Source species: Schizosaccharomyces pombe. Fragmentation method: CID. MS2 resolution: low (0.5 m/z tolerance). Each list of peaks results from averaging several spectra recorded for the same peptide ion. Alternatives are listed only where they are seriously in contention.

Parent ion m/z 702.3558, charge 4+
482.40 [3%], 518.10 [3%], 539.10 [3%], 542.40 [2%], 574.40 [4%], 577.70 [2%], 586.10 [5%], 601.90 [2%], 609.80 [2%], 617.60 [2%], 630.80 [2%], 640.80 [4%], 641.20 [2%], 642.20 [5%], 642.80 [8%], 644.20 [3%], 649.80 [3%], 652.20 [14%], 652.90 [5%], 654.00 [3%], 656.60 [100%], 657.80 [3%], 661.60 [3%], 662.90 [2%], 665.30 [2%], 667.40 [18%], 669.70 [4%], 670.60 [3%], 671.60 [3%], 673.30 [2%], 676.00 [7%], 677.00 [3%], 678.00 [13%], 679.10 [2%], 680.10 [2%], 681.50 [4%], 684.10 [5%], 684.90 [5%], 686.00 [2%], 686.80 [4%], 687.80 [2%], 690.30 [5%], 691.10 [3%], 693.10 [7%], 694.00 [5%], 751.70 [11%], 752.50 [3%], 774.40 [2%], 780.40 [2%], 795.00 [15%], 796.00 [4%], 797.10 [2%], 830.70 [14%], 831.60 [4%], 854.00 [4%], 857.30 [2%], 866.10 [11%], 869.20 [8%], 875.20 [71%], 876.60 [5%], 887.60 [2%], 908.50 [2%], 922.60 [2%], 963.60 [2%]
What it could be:
1) AIPNM(+15.99)KEYLAASFALSNGDRPHLM(+15.99)K (almost certain)
Mods: oxidation on M5 and oxidation on M24
Calculated monoisotopic mass: 2805.3942 Da
Backbone bonds with an ion: 7 of 24
Taxon: Schizosaccharomyces pombe
Residues whose order the peaks leave open: A1-I2, P3-Y8, A14-K25
Explained peaks:
m/z 875.20: y23^3
m/z 795.00: y14^2
m/z 830.70: y15^2
m/z 678.00: y12^2
m/z 751.70: y13^2
m/z 866.10: y16^2
m/z 963.60: b8